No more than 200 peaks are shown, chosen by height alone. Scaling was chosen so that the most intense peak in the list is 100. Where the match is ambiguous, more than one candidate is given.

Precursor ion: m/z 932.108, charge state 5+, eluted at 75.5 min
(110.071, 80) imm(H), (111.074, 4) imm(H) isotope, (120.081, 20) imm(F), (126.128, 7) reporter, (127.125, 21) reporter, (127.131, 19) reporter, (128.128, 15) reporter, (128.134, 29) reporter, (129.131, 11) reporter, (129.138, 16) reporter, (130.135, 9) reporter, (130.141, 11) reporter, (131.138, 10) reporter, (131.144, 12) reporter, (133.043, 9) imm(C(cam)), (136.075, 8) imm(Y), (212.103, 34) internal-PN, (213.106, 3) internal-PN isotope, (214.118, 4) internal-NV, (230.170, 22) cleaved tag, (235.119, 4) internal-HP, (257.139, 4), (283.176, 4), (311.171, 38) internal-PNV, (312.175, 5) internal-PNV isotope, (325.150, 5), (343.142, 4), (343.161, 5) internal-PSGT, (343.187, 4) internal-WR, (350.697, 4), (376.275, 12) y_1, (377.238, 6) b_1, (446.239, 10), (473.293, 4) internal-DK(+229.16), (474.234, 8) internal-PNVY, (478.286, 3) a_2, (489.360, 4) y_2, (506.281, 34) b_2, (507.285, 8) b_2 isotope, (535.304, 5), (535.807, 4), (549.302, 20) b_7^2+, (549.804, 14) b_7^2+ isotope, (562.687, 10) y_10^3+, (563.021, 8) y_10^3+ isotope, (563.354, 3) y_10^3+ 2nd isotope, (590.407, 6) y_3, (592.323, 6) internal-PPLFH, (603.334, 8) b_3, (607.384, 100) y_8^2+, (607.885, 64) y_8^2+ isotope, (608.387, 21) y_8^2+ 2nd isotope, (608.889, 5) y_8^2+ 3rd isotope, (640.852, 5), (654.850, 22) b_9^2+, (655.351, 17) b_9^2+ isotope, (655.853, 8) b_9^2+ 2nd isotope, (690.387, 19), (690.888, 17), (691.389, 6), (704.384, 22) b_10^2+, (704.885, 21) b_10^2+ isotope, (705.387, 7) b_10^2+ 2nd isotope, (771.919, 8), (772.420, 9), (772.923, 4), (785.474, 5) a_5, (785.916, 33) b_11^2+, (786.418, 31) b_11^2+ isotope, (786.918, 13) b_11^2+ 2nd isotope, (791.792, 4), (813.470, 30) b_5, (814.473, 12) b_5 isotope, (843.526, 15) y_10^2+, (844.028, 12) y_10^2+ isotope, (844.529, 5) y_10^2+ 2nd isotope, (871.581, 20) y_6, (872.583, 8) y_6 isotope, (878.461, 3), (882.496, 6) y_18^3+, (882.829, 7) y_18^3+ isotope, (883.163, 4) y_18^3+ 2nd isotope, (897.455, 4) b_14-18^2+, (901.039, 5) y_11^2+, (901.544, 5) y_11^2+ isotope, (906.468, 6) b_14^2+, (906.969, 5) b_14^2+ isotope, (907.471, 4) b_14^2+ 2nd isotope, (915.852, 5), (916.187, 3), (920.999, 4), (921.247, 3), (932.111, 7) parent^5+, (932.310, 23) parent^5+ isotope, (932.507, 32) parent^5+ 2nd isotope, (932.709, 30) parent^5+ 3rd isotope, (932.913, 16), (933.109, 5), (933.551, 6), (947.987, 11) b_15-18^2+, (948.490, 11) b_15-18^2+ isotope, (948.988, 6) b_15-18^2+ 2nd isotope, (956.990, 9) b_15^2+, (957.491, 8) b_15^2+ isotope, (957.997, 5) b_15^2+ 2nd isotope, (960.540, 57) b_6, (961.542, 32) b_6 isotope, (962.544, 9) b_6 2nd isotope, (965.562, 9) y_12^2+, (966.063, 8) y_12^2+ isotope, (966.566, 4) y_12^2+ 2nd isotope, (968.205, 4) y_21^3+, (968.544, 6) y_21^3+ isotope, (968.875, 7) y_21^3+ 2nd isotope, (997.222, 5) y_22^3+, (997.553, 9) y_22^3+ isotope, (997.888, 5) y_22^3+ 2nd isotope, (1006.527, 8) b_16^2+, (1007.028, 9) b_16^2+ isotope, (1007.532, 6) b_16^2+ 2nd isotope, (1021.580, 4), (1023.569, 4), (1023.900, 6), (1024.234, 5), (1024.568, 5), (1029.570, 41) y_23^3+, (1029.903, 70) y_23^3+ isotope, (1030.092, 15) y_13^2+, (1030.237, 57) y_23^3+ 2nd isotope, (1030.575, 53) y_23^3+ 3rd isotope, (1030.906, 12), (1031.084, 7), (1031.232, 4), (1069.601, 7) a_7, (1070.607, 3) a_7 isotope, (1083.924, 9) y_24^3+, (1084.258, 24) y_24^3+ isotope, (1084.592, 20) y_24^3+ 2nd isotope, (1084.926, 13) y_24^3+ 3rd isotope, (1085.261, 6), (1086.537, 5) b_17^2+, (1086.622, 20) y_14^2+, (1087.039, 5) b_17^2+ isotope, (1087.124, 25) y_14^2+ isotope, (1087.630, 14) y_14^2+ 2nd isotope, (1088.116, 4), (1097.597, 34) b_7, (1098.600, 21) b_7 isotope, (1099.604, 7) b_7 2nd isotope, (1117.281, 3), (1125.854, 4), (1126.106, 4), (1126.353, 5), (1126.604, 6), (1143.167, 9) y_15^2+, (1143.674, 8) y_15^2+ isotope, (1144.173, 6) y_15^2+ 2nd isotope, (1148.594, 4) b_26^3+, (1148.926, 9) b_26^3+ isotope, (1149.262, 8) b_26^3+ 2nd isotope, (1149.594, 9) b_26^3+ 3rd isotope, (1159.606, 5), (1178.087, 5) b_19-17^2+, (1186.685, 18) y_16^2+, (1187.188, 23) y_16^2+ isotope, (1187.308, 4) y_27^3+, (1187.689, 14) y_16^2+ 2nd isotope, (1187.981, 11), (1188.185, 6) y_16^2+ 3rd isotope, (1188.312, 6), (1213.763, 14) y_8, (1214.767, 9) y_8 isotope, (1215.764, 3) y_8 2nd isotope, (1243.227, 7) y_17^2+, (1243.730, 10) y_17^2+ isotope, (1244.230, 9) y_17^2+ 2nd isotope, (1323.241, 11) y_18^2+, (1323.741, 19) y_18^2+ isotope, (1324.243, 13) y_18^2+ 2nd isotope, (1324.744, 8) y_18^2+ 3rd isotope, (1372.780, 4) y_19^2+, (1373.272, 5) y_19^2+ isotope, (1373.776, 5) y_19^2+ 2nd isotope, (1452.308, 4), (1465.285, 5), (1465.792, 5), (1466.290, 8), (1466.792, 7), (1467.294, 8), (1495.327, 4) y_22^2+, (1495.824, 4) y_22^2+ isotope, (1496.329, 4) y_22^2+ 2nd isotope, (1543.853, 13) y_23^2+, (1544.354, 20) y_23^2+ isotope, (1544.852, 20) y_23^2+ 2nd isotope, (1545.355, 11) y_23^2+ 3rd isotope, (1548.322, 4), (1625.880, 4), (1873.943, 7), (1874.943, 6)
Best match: (+229.16)-FEPPLFHPNVYPSGTVC(+57.02)LSILEEDK(+229.16)DWRPAITIK(+229.16)
How sure: firm
Not ruled out: none found
Theoretical neutral mass: 4655.5070 Da; Bonds covered: 27 of 33; Protein's organism: Mus musculus; Observed mass: 4655.504 Da

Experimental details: Taxon: Mus musculus. Recorded for this sample: strain: C57BL/6N; sex: male and female mixed in TMT set. The peptides result from digestion with trypsin. Spectra were recorded on Orbitrap Exploris 240 using HCD fragmentation.